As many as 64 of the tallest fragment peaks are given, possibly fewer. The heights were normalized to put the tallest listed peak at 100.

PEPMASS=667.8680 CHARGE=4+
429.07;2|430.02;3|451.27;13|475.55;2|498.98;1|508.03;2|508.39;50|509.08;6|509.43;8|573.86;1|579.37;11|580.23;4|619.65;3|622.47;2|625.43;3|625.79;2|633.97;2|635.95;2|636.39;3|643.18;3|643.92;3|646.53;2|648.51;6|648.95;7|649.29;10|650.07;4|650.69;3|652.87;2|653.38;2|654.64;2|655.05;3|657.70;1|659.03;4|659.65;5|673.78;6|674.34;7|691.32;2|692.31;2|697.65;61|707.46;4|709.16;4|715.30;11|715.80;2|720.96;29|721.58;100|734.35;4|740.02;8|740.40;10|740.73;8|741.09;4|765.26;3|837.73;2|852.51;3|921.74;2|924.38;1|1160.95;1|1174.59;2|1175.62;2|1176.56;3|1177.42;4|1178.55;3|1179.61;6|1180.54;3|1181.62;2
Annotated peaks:
y1 451.27
y2 508.39
y3 579.37
y5 707.46
b9^2 721.58
y3 isotope 580.23
Call: [TMTpro]-K[TMTpro]EGTGSTATSSSSTAGAAGK[TMTpro]
How sure: 90%
Molecular formula: C92[13C]21H193N25[15N]6O41
Mass error: -2.5 ppm
Explained intensity: 38%
Cleavages seen: 5 of 19
Protein match: Eukaryotic translation initiation factor 3 subunit H (EIF3H, O15372)
Taxon: Homo sapiens
Precursor neutral mass: 2667.443 Da
Order not shown by the fragments: K1-T9, S10-A15, G16-A17

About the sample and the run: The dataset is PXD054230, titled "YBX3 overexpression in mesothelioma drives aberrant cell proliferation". This one is from Homo sapiens. Sample details: material: cultured cells; mixed conditions: mesothelioma patient-derived cell lines 7T, 8T, 13T and healthy primary control cells. The digesting enzyme was trypsin. Fragmentation was carried out by CID, with Orbitrap Fusion Lumos as the instrument. MS2 resolution: low (0.5 m/z tolerance).